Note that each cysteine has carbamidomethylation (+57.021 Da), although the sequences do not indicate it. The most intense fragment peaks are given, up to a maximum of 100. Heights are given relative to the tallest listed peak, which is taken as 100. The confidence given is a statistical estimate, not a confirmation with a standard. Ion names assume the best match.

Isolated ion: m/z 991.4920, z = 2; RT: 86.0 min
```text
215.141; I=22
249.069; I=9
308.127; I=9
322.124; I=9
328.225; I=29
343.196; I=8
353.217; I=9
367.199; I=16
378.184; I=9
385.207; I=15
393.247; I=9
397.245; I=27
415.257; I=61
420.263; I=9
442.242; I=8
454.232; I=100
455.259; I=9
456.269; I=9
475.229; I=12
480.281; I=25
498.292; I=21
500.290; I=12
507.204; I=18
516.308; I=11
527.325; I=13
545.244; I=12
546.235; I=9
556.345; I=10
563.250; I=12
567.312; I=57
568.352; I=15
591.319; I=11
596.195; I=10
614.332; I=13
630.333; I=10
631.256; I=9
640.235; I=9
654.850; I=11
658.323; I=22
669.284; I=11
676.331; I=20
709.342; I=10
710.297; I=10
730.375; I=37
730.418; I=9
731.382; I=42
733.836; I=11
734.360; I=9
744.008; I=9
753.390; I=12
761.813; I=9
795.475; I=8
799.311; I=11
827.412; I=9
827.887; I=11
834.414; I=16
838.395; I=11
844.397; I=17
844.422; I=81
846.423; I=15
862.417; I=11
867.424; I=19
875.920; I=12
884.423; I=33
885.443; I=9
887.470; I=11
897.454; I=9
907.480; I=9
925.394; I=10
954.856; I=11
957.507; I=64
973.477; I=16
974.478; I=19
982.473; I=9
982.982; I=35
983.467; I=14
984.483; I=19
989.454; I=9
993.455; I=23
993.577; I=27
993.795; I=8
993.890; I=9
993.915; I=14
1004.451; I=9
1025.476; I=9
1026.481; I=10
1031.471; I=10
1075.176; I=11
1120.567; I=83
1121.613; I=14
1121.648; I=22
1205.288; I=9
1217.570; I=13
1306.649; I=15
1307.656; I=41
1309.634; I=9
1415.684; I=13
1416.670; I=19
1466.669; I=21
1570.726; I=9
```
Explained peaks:
367.20 → y3 +YGK
454.23 → y4 +S
567.31 → y5 +I
730.38 → y6 +Y
844.42 → y7 +N
957.51 → y8 +L
1120.57 → y9 +Y
1306.65 → y10 +W
1466.67 → y11 +C
733.84 → y11(2+)
827.89 → y13(2+) +ST
884.42 → y14(2+) +L
215.14 → b2 +TL
328.23 → b3 +L
415.26 → b4 +S
516.31 → b5 +T
676.33 → b6 +C
862.42 → b7 +W
1025.48 → b8 +Y
1415.68 → b11 +LNY
875.92 → y14-NH3(2+)
397.25 → b4-H2O
498.29 → b5-H2O
658.32 → b6-H2O
844.40 → b7-H2O
834.41 → a7
982.47 → precursor-H2O(2+)
982.98 → precursor-NH3(2+)
308.13 → int SYG
1026.48 → b8 isotope
Top hit: TLLSTCWYLNYISYGK (very high, 99%)
Modifications: only the fixed ones | Share of listed intensity explained: 50% | Cleavages seen: 12 of 15 | Neutral mass: 1980.969 Da | Order taken from the database: T1-L2, Y14-K16

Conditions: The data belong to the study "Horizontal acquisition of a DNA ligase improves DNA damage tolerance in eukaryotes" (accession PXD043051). Material from Adineta vaga was analysed. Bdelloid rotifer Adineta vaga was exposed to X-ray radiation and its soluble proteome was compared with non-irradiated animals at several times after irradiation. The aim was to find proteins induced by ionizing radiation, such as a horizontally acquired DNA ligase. The sample: material: whole animal soluble protein extract. For digestion, trypsin was used. MS used: timsTOF Pro.